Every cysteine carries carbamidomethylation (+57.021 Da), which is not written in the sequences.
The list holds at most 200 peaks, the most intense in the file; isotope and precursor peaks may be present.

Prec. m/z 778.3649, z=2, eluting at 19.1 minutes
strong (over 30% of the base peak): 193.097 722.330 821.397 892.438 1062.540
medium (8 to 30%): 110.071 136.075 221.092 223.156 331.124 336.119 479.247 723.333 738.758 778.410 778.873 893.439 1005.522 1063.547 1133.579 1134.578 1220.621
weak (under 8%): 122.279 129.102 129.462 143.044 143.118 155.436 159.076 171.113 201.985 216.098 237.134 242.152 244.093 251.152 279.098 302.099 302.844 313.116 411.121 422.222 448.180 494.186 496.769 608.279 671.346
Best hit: GYDSAGIAVNEGSSTK
Posterior probability: 99%
Next best: none in contention
Molecular formula: C64H102N18O27
Precursor error: -0.6 ppm
Share of listed intensity explained: 81%
Protein: Glutamine--fructose-6-phosphate aminotransferase [isomerizing] (glmS, B0MBM7)
Residues: 28-43
Species: Anaerostipes caccae
Neutral mass: 1554.715 Da
Fragment annotation:
| m/z | ion |
|---|---|
| 129.10 | y1-H2O |
| 136.08 | imm Y |
| 143.12 | int GI-CO |
| 159.08 | int SA |
| 171.11 | int GI |
| 193.10 | a2 |
| 216.10 | int SAG |
| 221.09 | b2 |
| 242.15 | int AGI |
| 244.09 | int NE |
| 279.10 | int YD |
| 331.12 | int DSAG |
| 336.12 | b3 |
| 422.22 | y4 |
| 479.25 | y5 |
| 494.19 | b5 |
| 608.28 | y6 |
| 722.33 | y7 |
| 723.33 | y7+i |
| 821.40 | y8 |
| 892.44 | y9 |
| 893.44 | y9+i |
| 1005.52 | y10 |
| 1062.54 | y11 |
| 1063.55 | y11+i |
| 1133.58 | y12 |
| 1134.58 | y12+i |
| 1220.62 | y13 |

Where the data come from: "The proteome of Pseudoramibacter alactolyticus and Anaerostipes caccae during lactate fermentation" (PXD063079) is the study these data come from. The study covers Anaerostipes caccae and Pseudoramibacter alactolyticus. Proteolysis was carried out with trypsin. The spectra come from Q Exactive, and fragmentation was by HCD.